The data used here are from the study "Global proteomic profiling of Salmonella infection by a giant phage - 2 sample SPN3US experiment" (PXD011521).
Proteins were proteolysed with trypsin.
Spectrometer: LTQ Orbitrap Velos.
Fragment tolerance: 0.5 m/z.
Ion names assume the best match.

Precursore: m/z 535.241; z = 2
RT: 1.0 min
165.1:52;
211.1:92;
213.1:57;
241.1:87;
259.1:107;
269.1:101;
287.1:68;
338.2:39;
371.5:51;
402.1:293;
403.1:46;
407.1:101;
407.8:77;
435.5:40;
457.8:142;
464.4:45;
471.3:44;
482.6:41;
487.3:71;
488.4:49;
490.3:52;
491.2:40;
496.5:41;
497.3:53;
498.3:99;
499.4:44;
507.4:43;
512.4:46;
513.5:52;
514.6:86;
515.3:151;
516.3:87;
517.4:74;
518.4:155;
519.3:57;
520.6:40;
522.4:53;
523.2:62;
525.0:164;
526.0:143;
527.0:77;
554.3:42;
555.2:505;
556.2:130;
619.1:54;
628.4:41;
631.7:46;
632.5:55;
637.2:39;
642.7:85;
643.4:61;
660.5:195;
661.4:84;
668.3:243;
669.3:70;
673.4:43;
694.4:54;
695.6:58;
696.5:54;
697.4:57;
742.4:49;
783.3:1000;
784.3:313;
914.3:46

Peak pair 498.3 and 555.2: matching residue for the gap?
For a gap of 56.9, the match is glycine (G), with residue mass 57.0.

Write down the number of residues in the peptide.
Residue count: 8.

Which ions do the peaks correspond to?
{"783.3": "y6", "555.2": "y4", "784.3": "y6 M+1", "402.1": "b3", "668.3": "y5", "515.3": "b4", "457.8": "y7++", "556.2": "y4 M+1", "259.1": "a2", "269.1": "b2-H2O", "498.3": "y3", "669.3": "y5 M+1", "287.1": "b2", "497.3": "b4-H2O", "403.1": "b3 M+1", "914.3": "y7", "499.4": "y3 M+1", "554.3": "b5-H2O", "338.2": "y2"}

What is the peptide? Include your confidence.
[Acetyl]-LMDLGC[Carbamidomethyl]YR (good, 85%)

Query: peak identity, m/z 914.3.
m/z 914.3, ion y7, the last 7 residues (MDLGCYR), charge 1+.

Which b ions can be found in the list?
b2, b3 and b4.